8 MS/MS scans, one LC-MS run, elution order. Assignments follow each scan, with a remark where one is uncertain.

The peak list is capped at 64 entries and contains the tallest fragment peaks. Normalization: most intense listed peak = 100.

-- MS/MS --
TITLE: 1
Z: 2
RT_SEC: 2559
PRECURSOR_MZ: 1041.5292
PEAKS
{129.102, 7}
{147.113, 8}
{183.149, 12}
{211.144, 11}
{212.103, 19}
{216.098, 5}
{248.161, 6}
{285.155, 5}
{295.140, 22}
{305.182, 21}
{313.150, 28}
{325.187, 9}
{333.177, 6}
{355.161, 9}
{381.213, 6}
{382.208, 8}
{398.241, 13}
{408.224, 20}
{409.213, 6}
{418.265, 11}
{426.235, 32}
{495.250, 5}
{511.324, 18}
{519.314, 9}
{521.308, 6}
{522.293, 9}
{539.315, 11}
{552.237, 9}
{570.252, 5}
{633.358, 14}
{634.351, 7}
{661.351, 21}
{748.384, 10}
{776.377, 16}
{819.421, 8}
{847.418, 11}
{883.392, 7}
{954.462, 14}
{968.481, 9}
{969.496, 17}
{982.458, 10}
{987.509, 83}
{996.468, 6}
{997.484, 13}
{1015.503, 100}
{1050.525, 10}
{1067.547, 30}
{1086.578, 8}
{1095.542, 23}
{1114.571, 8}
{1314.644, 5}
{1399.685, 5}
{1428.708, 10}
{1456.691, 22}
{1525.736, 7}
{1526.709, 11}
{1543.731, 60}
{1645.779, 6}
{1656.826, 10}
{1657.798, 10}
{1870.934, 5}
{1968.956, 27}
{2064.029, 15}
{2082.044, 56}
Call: not identified

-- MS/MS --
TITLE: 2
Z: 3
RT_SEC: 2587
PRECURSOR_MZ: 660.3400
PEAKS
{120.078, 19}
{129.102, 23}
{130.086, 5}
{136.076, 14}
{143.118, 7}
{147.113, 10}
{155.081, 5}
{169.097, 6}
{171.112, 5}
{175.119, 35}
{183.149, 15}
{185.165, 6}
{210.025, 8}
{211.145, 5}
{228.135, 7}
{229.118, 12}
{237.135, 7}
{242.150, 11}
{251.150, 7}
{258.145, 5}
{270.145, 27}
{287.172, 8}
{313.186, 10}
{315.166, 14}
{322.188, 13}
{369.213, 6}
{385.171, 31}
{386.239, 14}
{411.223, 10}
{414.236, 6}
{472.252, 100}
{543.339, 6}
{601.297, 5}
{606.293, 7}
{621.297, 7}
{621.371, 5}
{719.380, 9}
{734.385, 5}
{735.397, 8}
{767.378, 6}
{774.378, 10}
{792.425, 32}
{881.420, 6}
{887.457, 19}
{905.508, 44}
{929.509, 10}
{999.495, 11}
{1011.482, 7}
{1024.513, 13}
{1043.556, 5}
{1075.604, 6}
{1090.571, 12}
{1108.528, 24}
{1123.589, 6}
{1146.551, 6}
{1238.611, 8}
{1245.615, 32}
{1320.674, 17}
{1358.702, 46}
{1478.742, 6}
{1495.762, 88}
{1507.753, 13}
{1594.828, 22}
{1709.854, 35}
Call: [+27.9949]-GALDVHLVTNSTRDPAER
Reliability: tentative
Ions assigned: PA internal (169.097), y1 (175.119), LD internal (229.118), VH internal (237.135), a3 (242.150), HL internal (251.150), b3 (270.145), VTN internal (315.166), b4 (385.171), y4 (472.252), b6 (621.297), b7 (734.385), y10 (1146.551), y11 (1245.615), y12 (1358.702), y13-NH3 (1478.742), y13 (1495.762), b14 (1507.753), y14 (1594.828), y15 (1709.854)

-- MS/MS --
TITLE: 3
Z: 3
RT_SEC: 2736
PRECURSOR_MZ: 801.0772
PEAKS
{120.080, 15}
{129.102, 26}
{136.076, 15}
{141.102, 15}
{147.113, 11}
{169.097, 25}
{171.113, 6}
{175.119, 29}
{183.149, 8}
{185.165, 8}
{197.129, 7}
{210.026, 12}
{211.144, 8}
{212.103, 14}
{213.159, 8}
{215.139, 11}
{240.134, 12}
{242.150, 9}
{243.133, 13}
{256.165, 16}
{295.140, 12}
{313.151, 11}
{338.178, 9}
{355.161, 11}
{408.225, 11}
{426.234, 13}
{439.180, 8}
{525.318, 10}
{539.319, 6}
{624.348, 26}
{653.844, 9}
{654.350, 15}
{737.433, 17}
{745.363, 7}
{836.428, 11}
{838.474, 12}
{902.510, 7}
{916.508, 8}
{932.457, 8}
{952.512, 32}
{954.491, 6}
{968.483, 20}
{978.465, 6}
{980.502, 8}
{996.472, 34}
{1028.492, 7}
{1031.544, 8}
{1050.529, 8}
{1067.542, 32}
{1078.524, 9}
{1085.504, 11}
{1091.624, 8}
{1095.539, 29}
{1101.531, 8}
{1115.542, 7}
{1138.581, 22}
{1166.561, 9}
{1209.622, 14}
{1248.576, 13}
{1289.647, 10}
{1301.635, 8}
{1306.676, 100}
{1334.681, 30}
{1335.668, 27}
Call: unknown

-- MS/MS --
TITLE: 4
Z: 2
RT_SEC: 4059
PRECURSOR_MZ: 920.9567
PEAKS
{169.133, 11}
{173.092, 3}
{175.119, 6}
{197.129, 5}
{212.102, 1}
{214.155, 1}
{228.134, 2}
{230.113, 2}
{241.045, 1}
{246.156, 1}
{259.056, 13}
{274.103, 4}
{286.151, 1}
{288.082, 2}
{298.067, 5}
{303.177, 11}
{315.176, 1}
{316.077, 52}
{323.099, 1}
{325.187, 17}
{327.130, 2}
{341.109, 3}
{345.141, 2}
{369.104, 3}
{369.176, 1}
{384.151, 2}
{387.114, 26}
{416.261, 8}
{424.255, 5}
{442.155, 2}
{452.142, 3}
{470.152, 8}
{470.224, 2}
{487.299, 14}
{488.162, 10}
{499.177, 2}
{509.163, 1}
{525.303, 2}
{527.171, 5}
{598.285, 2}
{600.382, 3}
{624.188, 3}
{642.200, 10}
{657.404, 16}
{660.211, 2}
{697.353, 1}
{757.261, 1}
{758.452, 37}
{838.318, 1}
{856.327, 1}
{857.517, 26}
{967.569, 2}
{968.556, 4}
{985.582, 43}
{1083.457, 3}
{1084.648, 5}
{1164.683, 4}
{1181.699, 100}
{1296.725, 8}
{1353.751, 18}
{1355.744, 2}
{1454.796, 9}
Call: [+27.9949]-DDGATGDPVQVTGLALGAR
Reliability: fairly confident
Ions assigned: PV-CO internal (169.133), AT internal (173.092), y1 (175.119), PV internal (197.129), GAT-H2O internal (212.102), VQ internal (228.134), GAT internal (230.113), b2-H2O (241.045), y2 (246.156), b2 (259.056), TGD internal (274.103), y3-NH3 (286.151), a3 (288.082), b3-H2O (298.067), y3 (303.177), b3 (316.077), PVQ internal (325.187), DGAT internal (345.141), b4-H2O (369.104), GDPV internal (369.176), b4 (387.114), y4 (416.261), PVQV internal (424.255), b5-H2O (470.152), y5 (487.299), b5 (488.162), PVQVT internal (525.303), b6-H2O (527.171), y6 (600.382), b7-H2O (642.200), y7 (657.404), b7 (660.211), b8 (757.261), y8 (758.452), b9-H2O (838.318), b9 (856.327), y9 (857.517), y10-H2O (967.569), y10-NH3 (968.556), y10 (985.582), b11 (1083.457), y11 (1084.648), y12-NH3 (1164.683), y12 (1181.699), y13 (1296.725), y14 (1353.751), y15 (1454.796)

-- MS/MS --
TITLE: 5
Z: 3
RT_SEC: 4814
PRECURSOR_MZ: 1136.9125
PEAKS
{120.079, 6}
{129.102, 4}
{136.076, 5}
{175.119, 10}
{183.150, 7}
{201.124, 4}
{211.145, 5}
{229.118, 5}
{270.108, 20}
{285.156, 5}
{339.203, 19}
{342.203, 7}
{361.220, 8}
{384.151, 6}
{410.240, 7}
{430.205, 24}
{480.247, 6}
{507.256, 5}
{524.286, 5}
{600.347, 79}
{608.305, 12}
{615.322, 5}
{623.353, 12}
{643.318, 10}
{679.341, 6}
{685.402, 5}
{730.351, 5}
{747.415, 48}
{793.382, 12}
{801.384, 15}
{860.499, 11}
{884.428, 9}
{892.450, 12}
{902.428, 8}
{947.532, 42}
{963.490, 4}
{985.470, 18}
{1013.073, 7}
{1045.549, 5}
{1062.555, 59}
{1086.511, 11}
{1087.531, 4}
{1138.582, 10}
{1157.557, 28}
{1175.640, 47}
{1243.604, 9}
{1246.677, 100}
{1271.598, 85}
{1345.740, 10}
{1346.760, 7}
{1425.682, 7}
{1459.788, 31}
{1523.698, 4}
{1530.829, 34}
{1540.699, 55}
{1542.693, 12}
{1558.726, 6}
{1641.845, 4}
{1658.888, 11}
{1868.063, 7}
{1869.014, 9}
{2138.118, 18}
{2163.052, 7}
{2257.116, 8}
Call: RSADGGVSATT[-18.0106]TANPGDPLQANVAIDSLFPAASVR
Reliability: tentative
Runners-up: RSADGGVSATTT[-18.0106]ANPGDPLQANVAIDSLFPAASVR - doubtful; RSADGGVSAT[-18.0106]TTANPGDPLQANVAIDSLFPAASVR - doubtful
Localization is not certain.
Ions assigned (best match): immonium F (120.079), y1 (175.119), PL-CO internal (183.150), SL internal (201.124), PL internal (211.145), ID internal (229.118), PGD internal (270.108), ANV internal (285.156), PLQ internal (339.203), y3 (361.220), NPGD internal (384.151), PLQA internal (410.240), b4 (430.205), PGDPL internal (480.247), PLQAN internal (524.286), y6 (600.347), PGDPLQ internal (608.305), a7 (615.322), PLQANV internal (623.353), b7 (643.318), b8 (730.351), y7 (747.415), b9 (801.384), y8 (860.499), b10-H2O (884.428), b10 (902.428), y9 (947.532), b11 (985.470), y10 (1062.555), b12 (1086.511), b13 (1157.557), y11 (1175.640), a14 (1243.604), y12 (1246.677), b14 (1271.598), y13 (1345.740), b16 (1425.682), y14 (1459.788), y15 (1530.829), b17 (1540.699), y16-NH3 (1641.845), y16 (1658.888), y18 (1869.014), y21 (2138.118), b23 (2163.052)

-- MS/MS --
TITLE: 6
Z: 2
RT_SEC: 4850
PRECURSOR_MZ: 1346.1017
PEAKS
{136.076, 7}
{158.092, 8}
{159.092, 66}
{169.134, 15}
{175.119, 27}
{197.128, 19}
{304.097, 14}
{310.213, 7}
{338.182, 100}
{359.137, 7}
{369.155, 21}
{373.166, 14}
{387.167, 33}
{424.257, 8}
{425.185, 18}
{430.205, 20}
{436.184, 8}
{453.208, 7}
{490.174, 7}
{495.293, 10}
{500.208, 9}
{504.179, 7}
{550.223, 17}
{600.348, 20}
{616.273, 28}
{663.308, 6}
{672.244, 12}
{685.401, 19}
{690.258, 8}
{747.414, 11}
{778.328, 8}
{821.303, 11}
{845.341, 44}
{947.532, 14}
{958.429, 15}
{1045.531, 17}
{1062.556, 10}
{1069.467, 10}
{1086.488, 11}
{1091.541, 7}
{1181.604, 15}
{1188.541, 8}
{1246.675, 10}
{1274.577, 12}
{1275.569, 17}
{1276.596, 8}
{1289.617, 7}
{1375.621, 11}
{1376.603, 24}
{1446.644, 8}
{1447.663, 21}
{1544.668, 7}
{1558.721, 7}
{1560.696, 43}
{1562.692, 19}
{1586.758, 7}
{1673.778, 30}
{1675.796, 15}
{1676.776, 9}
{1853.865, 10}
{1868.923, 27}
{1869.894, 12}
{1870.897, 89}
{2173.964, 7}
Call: EAWMN[+0.9840]GMPVINATSTQLGGDYDYR via the M+1 peak
Reliability: fairly confident
Ions assigned: immonium Y (136.076), y1-NH3 (158.092), immonium W (159.092), PV-CO internal (169.134), y1 (175.119), PV internal (197.128), MN[+0.9840]G internal (304.097), PVI internal (310.213), y2 (338.182), b3-H2O (369.155), b3 (387.167), PVIN internal (424.257), y3-NH3 (436.184), y3 (453.208), WMN[+0.9840]G internal (490.174), PVINA internal (495.293), y4 (616.273), b6-H2O (672.244), b6 (690.258), b7 (821.303), y7 (845.341), y8 (958.429), y9-NH3 (1069.467), y9 (1086.488), y11 (1274.577), y11 isotope (1275.569), y12 (1375.621), y13 (1446.644), y14 (1560.696), y15 (1673.778), y17 (1869.894), y17 isotope (1870.897)

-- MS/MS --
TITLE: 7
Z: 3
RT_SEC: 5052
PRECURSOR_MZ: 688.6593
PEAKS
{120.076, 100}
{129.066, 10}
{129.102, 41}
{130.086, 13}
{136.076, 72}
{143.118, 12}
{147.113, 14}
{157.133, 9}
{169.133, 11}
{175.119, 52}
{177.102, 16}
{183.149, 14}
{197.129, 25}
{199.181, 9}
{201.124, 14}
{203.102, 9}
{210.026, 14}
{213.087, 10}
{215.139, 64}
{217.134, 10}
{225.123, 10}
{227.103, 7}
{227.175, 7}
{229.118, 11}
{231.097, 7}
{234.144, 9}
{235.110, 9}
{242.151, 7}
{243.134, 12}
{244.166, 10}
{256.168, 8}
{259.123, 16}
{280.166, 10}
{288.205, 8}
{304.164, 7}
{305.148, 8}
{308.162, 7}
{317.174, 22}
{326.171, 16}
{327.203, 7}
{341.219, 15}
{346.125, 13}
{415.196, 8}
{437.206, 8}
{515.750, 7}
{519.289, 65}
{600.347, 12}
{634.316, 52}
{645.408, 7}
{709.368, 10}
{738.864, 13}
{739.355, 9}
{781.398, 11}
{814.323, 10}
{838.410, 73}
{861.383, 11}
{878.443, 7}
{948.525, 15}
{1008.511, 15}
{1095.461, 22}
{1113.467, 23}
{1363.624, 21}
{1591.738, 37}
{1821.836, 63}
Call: ELTEDLFADGIGFDGSSIR with a sodium ion in place of a proton (+21.982 Da); the site is not settled
Reliability: fairly confident
Ions assigned: y1 (175.119), SI internal (201.124), TE-CO internal (203.102), TE-H2O internal (213.087), a2 (215.139), b2-H2O (225.123), DL internal (229.118), TE internal (231.097), b2 (243.134), y2 (288.205), b3-H2O (326.171), TED internal (346.125), y5 (519.289), y6 (634.316), y14++ (738.864), y8 (838.410), y10 (1008.511), b10-H2O (1095.461), b10 (1113.467), y13 (1363.624), y15 (1591.738), y17 (1821.836)

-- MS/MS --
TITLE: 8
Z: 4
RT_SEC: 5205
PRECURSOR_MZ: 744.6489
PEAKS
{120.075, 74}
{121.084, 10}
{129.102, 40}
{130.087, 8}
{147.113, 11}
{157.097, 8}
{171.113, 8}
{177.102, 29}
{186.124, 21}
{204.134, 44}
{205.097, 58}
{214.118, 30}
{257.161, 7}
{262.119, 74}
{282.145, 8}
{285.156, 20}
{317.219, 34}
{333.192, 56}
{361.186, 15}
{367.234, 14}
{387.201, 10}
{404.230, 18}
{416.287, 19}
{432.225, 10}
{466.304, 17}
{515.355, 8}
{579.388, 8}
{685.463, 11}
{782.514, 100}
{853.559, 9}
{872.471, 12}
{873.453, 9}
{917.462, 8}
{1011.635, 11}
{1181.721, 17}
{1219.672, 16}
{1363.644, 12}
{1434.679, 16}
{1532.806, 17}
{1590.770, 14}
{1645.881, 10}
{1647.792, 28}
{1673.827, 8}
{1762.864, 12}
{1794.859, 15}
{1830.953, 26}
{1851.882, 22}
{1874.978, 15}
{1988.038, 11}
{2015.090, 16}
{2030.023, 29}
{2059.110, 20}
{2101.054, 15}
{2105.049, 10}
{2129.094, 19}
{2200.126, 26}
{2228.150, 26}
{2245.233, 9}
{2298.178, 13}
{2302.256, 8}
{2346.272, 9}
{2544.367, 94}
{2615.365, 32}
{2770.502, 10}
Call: FGGVAPTTSVALGTALPTDGIGTAPGLVVIGK plus a calcium ion in place of two protons (+37.947 Da), site not determined
Reliability: fairly confident
Ions assigned: y1-H2O (129.102), y1-NH3 (130.087), y1 (147.113), GV internal (157.097), VA internal (171.113), a2 (177.102), y2-H2O (186.124), y2 (204.134), b2 (205.097), GGV internal (214.118), b3 (262.119), GGVA internal (285.156), y3 (317.219), a4 (333.192), b4 (361.186), PGLV internal (367.234), a5 (404.230), y4 (416.287), b5 (432.225), PGLVV internal (466.304), y5 (515.355), PGLVVI internal (579.388), y7 (685.463), y8 (782.514), y9 (853.559), b10 (917.462), y13 (1181.721), y16 (1532.806), y17 (1645.881), b19 (1794.859), b20 (1851.882), y20 (1874.978), y22 (2059.110), b23-H2O (2105.049), y24 (2245.233), y25 (2346.272), y27 (2544.367), y28 (2615.365)

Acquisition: The analysed material came from Candidatus Methylomirabilis lanthanidiphila. For digestion, trypsin was used. The instrument used was Q Exactive.